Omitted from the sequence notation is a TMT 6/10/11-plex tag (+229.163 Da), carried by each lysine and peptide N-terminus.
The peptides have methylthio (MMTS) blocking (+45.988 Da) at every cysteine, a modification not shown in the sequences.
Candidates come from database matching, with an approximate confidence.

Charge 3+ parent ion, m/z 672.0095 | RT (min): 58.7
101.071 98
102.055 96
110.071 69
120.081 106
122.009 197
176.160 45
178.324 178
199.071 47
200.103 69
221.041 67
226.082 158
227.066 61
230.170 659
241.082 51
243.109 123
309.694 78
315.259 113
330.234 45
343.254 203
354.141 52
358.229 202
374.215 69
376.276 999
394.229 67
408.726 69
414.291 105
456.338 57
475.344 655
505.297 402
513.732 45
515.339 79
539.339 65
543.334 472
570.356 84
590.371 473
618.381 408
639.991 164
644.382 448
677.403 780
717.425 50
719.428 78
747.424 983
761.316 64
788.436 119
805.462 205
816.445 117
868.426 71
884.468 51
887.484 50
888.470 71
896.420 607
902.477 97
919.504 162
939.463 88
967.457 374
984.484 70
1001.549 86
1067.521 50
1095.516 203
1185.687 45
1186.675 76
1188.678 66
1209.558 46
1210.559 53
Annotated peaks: 376.28: y1 +K, 475.34: y2 +V, 590.37: y3 +D, 677.40: y4 +S, 805.46: y5 +Q, 919.50: y6 +N, 358.23: b1 +Q, 505.30: b2 +F, 618.38: b3 +L, 747.42: b4 +E, 896.42: b5 +C, 967.46: b6 +A, 1095.52: b7 +Q, 1209.56: b8 +N, 788.44: y5-NH3, 394.23: y5-H2O^2, 902.48: y6-NH3, 330.23: a1, 719.43: a4, 868.43: a5, 939.46: a6, 1067.52: a7, 200.10: internal AQ, 221.04: internal CA, 243.11: internal QN, 101.07: Imm-Q, 102.06: Imm-E, 120.08: Imm-F, 230.17: whole tag, 1210.56: b8 M+1
Candidate peptides:
1. QFLECAQNQSDVK 99%
Mods: only the fixed ones
Elemental formula: C80[13C]8H142N20[15N]2O27S2
Precursor mass error: +0.1 ppm
Intensity explained: 70%
Order not fixed by the main ion series: none

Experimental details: Organism: Mus musculus. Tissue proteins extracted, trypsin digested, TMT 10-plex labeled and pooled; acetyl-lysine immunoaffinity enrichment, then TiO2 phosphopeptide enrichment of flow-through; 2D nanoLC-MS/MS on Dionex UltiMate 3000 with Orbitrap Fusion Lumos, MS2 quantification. Recorded for this sample: strain: C57BL/6J; material: quadriceps muscle; extract: TiO2 phosphopeptide enrichment (acetyl-lysine flow-through); sex: female; mixed groups: young, aged, aged + Corylin, pooled reference. Protease for the digest: trypsin. Instrument used: Orbitrap Fusion Lumos.